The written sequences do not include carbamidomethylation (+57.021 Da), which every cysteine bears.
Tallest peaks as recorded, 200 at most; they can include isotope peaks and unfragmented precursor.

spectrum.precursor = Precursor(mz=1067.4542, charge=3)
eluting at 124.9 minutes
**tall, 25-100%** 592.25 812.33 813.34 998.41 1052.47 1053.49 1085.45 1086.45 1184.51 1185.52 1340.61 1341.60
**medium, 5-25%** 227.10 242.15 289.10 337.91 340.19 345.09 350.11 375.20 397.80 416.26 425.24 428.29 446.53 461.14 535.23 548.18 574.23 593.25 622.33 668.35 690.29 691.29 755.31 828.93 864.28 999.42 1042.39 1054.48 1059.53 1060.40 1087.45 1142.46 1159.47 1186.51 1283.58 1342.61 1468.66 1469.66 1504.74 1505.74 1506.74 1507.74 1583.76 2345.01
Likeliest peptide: DSCQGDSGGPVVCNGELQGVVSWGYGCAER (prob. 0.99)
Modifications: only the fixed ones | Molecular formula: C130H198N40O49S3 | Theoretical neutral mass: 3199.3393 Da | Precursor mass error: +0.4 ppm | Explained intensity: 70% | Backbone bonds with an ion: 15 of 29 | Neutral mass: 3199.341 Da
Fragment matches: 1085.45: y9; 1184.51: y10; 812.33: y7; 1340.61: y12; 1086.45: y9 iso1; 1185.52: y10 iso1; 998.41: y8; 813.34: y7 iso1; 1341.60: y12 iso1; 592.25: y5; 1060.40: b11; 461.14: int CQGD; 1468.66: y13; 1159.47: b12; 999.42: y8 iso1; 755.31: y6; 864.28: b9; 345.09: b3-H2O; 1469.66: y13 iso1; 1042.39: b11-H2O; 1342.61: y12 iso2; 1087.45: y9 iso2; 1283.58: y11; 375.20: y3; 535.23: y4; 548.18: b5; 593.25: y5 iso1; 289.10: int CQ; 242.15: int LQ

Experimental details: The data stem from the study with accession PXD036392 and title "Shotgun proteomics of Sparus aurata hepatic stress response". The analysed material came from Sparus aurata. Experimental condition: material: liver; trial: net handling; time: 45 days. Proteins were digested with trypsin. The data come from Q Exactive.